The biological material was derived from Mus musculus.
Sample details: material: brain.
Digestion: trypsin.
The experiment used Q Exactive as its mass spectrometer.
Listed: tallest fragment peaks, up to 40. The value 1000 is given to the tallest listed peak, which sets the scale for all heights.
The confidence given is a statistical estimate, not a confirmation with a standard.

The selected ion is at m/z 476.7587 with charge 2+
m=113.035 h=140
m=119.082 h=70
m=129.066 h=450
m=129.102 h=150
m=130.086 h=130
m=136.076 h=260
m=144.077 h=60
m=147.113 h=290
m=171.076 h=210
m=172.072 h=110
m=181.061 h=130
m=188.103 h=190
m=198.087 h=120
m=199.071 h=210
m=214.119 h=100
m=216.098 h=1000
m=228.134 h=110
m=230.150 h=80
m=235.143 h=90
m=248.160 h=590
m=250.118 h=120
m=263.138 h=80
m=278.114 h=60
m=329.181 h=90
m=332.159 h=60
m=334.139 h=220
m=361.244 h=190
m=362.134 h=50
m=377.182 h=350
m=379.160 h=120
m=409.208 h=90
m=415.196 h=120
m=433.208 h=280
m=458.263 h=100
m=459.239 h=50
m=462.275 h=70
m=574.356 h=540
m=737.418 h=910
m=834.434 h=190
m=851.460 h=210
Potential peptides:
- TNYVNITK | very high
Mods: none | Formula: C42H69N11O14 | Theoretical neutral mass: 951.5025 Da | Precursor mass error: +0.3 ppm | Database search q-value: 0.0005 | Taxon: Mus musculus | Specificity: one end was not made by the enzyme
Marked peaks:
y1-18	129.102
y1-17	130.086
Imm-Y	136.076
y1	147.113
a2	188.103
b2-18	198.087
b2-17	199.071
int VN	214.119
b2	216.098
int NI	228.134
y2-18	230.150
int YV-28	235.143
y2	248.160
int NY-28	250.118
int YV	263.138
int NY	278.114
int NIT	329.181
y3	361.244
b3-17	362.134
int NYV	377.182
b3	379.160
y4-17	458.263
y5	574.356
y6	737.418
y7-17	834.434
y7	851.460